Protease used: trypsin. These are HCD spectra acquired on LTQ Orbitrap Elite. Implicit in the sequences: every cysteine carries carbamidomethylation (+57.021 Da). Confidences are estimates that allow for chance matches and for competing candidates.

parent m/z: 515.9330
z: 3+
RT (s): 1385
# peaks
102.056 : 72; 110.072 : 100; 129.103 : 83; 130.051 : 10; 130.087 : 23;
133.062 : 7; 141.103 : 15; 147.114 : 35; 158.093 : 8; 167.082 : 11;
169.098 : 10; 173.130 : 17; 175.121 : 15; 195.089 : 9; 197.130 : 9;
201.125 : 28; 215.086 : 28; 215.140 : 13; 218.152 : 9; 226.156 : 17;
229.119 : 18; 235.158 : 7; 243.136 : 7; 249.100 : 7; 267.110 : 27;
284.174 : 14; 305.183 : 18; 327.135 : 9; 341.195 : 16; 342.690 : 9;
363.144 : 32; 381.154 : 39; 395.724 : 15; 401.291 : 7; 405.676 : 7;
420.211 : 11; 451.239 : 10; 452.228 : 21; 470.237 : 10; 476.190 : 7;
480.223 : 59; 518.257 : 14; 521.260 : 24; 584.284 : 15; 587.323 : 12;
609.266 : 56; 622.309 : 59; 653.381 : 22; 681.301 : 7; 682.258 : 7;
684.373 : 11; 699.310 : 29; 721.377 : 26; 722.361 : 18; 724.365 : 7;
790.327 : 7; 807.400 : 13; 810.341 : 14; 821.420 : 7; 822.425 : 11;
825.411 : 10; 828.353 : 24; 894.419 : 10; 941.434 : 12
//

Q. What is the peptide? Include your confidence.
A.
1) APKPNDTTVTTDSAK (prob. 99%)

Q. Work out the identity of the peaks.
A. 129.103 y1-H2O | 622.309 y6 | 147.114 y1 | 201.125 y2-NH3 | 721.377 y7 | 521.260 y5 | 130.087 y1-NH3 | 305.183 y3 | 141.103 a2 | 807.400 b8-H2O | 822.425 y8 | 420.211 y4 | 825.411 b8 | 169.098 b2 | 218.152 y2 | 724.365 b7

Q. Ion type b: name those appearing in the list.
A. b2, b7 and b8.

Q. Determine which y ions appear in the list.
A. y1, y2, y3, y4, y5, y6, y7 and y8.

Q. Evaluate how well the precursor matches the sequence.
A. That is an error of +5.8 ppm, since the calculated m/z is 515.9300.

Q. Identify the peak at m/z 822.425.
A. m/z 822.425 corresponds to y8, i.e. the last 8 residues (TVTTDSAK), charge 1+.